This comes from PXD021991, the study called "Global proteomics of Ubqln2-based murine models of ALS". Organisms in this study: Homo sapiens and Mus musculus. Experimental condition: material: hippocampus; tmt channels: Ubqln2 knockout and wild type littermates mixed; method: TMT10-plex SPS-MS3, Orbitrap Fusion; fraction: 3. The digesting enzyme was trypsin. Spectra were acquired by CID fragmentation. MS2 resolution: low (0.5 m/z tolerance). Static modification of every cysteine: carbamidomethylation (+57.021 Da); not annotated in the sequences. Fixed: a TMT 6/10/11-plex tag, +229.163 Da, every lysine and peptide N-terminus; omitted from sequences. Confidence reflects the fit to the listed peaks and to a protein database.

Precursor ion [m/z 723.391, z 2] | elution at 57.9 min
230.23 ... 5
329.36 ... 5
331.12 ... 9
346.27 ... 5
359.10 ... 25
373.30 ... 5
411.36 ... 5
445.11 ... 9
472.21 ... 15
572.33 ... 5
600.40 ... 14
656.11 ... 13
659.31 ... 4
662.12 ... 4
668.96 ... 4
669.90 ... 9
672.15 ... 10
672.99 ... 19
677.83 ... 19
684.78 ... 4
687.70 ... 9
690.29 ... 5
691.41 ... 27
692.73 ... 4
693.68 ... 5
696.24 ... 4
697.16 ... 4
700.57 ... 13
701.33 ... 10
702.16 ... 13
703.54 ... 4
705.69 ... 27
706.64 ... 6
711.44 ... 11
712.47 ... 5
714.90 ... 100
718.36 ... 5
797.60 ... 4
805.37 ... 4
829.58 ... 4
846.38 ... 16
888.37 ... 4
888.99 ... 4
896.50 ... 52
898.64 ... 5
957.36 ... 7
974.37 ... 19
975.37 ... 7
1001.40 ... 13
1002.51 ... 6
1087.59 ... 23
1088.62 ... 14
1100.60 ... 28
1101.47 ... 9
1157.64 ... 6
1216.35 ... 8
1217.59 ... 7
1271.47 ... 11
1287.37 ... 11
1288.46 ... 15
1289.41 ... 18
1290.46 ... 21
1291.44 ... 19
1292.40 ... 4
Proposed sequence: EIQQCLVGNR
Chance of being right: 99%
Mods: only the fixed ones | Molecular formula: C57[13C]4H105N18[15N]O19S | Explained intensity: 33% | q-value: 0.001 | Protein: Sorting nexin-25 (Snx25, Q3ZT31) | Residues the ladder does not order: none
Marked peaks:
- a1+, 331.12
- b1+, 359.10
- y4+, 445.11
- b2+, 472.21
- a3+, 572.33
- b3+, 600.40
- b4-NH3+, 711.44
- b4-NH3+ M+1, 712.47
- y6+, 718.36
- y7+, 846.38
- b5+, 888.37
- y8-NH3+, 957.36
- y8+, 974.37
- y8+ M+1, 975.37
- b6+, 1001.40
- b6+ M+1, 1002.51
- y9+, 1087.59
- y9+ M+1, 1088.62
- b7+, 1100.60
- b7+ M+1, 1101.47
- b8+, 1157.64
- b9+, 1271.47